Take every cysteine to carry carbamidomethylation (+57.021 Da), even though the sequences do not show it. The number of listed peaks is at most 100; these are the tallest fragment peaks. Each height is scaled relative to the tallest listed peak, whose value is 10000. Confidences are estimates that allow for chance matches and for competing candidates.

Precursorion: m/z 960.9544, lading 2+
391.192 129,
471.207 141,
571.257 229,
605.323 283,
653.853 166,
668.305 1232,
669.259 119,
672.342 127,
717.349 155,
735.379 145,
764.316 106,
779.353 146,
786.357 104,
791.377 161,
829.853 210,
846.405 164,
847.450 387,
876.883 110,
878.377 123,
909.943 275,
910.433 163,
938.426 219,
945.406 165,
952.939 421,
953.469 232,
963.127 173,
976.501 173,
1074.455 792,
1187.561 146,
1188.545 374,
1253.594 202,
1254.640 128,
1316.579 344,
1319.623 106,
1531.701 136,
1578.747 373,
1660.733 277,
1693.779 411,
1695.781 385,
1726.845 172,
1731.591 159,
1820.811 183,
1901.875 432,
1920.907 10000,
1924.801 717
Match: NIYK(hib)EIENYPTCYK, strong, 90%
Cleavages seen: 8 of 13
Protein: Gamma-soluble NSF attachment protein (Napg, Q9CWZ7)
Protein's organism: Mus musculus
What each peak is: 1920.907 prec, 668.305 y(5), 1074.455 y(8), 1693.779 y(12), 847.450 b(6), 1316.579 y(10), 605.323 b(4), 571.257 y(4), 1253.594 b(9), 976.501 b(7), 945.406 y(7), 717.349 b(5)-17, 1187.561 y(9), 391.192 b(3)

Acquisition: The sample comes from Mus musculus. Cleavage enzyme: trypsin. Mass spectrometer used: timsTOF Pro. Peaks come from MaxQuant's processed lists, in which most multiply charged fragments are given as 1+.